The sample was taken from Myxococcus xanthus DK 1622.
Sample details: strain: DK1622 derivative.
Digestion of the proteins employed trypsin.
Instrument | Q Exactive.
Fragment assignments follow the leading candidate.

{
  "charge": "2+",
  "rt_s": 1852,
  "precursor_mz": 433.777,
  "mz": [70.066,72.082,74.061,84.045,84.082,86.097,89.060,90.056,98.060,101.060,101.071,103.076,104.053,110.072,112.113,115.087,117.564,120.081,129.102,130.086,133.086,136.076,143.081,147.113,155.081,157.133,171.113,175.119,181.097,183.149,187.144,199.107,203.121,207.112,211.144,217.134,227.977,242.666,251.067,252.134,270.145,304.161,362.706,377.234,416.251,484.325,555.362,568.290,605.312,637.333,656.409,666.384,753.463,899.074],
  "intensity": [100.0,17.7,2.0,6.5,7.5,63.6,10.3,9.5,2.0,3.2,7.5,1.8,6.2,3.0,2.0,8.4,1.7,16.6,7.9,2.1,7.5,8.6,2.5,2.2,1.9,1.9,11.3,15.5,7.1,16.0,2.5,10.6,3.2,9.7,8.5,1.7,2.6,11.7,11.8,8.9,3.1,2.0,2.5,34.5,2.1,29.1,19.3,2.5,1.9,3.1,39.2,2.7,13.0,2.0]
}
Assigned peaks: 175.119 [y1 +R], 484.325 [y4 +PVL], 242.666 [y4^2+], 555.362 [y5 +A], 656.409 [y6 +T], 753.463 [y7 +P], 377.234 [y7^2+], 211.144 [b2 +LP], 183.149 [a2], 171.113 [int(PT-CO)], 181.097 [int(PT-H2O)], 199.107 [int(PT)], 252.134 [int(PTA-H2O)], 270.145 [int(PTA)], 70.066 [Imm-P], 72.082 [Imm-V], 74.061 [Imm-T], 86.097 [Imm-L/I]
Peptide matches:
1. LPTAPVLR [99%]
Modified residues: none
Elemental formula: C40H71N11O10
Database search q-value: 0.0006
Residues the ladder does not order: P5-L7